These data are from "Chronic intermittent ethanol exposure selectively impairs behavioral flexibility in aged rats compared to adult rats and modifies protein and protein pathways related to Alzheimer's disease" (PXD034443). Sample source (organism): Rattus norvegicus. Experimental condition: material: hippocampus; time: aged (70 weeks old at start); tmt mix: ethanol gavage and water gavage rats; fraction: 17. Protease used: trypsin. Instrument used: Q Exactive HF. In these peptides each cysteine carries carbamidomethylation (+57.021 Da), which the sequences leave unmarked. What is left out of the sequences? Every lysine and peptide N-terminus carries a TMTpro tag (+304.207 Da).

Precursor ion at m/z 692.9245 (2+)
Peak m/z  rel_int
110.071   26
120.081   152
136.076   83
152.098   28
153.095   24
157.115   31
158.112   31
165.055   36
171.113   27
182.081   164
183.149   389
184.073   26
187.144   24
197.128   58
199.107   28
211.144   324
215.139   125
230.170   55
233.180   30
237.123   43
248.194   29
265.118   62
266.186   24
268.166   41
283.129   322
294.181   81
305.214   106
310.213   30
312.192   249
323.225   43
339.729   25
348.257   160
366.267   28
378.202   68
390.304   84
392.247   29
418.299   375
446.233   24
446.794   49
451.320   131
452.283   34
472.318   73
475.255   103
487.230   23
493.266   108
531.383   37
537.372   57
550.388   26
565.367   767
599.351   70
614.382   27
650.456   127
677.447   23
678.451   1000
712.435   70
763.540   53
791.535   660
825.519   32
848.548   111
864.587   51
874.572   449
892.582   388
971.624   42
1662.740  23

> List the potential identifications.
{"LFILTPLTY": "very high"}

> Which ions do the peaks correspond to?
182.081,y1
283.129,y2
493.266,y4
418.299,b1
565.367,b2
678.451,b3
791.535,b4
892.582,b5
265.118,y2-H2O
378.202,y3-H2O
475.255,y4-H2O
874.572,b5-H2O
971.624,b6-H2O
390.304,a1
537.372,a2
650.456,a3
763.540,a4
864.587,a5
171.113,int TP-CO
183.149,int PL-CO
187.144,int LT-CO
197.128,int LT-H2O
199.107,int TP
211.144,int PL
215.139,int LT
294.181,int LTP-H2O
312.192,int LTP
120.081,F immonium
136.076,Y immonium
305.214,tag ion

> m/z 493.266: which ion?
For m/z 493.266, the assignment is y4: the last 4 residues (PLTY), charge 1+.